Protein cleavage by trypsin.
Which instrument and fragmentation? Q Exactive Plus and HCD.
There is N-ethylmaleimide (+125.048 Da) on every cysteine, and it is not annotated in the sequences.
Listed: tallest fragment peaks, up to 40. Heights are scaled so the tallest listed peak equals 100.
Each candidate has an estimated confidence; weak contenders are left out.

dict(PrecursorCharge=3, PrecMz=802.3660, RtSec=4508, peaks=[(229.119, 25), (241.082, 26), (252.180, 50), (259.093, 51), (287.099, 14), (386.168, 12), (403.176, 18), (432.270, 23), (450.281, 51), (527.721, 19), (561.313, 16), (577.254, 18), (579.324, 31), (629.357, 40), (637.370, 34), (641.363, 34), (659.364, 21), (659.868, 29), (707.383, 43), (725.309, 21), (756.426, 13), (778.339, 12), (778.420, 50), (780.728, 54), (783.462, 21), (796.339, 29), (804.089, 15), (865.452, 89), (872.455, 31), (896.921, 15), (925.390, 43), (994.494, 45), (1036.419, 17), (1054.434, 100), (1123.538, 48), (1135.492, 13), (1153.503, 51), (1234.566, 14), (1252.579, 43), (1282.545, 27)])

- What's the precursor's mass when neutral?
  A neutral mass of 2404.076 Da follows from (m/z − 1.00728) × 3.

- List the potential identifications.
  TPPQDDAAEEVEEESAQEPTPK[Label:13C(6)15N(2)]
Conf.: very strong, 99%

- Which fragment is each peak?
  252.18 = y2+ | 450.28 = y4+ | 579.32 = y5+ | 707.38 = y6+ | 778.42 = y7+ | 865.45 = y8+ | 994.49 = y9+ | 1123.54 = y10+ | 1252.58 = y11+ | 725.31 = b7+ | 925.39 = b9+ | 1054.43 = b10+ | 1153.50 = b11+ | 1282.55 = b12+ | 432.27 = y4-H2O+ | 561.31 = y5-H2O+ | 1234.57 = y11-H2O+ | 778.34 = b8-H2O+ | 1036.42 = b10-H2O+ | 1135.49 = b11-H2O+ | 229.12 = int. EV | 241.08 = int. EE-H2O | 259.09 = int. EE

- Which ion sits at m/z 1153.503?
  The ion b11+ gives the peak at m/z 1153.503; it corresponds to the first 11 residues (TPPQDDAAEEV), charge 1+.

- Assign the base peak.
  m/z: 1054.434 | Ion: b10+ | Description: the first 10 residues (TPPQDDAAEE), charge 1+

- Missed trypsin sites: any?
  The peptide contains none.

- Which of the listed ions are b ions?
  b7, b9, b10, b11 and b12.